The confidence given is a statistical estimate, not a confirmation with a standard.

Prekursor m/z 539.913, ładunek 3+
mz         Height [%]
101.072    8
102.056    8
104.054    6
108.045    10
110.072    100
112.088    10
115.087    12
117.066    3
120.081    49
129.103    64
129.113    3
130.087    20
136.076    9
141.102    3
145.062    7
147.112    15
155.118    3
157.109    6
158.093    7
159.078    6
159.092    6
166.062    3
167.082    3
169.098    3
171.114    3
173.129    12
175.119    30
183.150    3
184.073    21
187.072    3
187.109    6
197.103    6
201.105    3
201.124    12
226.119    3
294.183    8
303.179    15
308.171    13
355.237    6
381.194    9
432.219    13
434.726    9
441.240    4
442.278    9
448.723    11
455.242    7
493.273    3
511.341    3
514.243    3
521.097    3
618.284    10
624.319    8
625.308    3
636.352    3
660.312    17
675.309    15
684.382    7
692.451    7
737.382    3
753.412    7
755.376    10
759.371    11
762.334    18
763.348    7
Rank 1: ASRFS[+79.9663]EVHMAQFK
Confidence in the match: 80%
Runners-up: AS[+79.9663]RFSEVHMAQFK, probability 20%
Positional isomers that this scan does not fully resolve.
Protein match: Erythromycin esterase (NCU00222, U9W362)
Position in protein: 191-203
Protein's organism: Neurospora crassa
Fragment assignments (top candidate):
147.112	y(1)
294.183	y(2)
493.273	y(4)
624.319	y(5)
381.194	y(6)^2
159.078	b(2)
158.093	b(3)^2
129.103	y(1)-H2O
130.087	y(1)-NH3
660.312	b(6)-H3PO4
759.371	b(7)-H3PO4
448.723	b(8)-H3PO4^2
514.243	b(9)-H3PO4^2
101.072	imm. Q
102.056	imm. E
104.054	imm. M
110.072	imm. H
112.088	imm. R-NH3
120.081	imm. F
129.113	imm. R

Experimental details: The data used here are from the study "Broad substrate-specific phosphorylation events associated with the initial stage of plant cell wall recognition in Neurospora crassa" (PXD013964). The biological source of the sample is Neurospora crassa. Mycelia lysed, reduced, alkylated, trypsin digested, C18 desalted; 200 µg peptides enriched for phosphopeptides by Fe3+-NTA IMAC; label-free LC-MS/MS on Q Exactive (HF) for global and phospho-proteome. Peptides were produced with trypsin as the protease.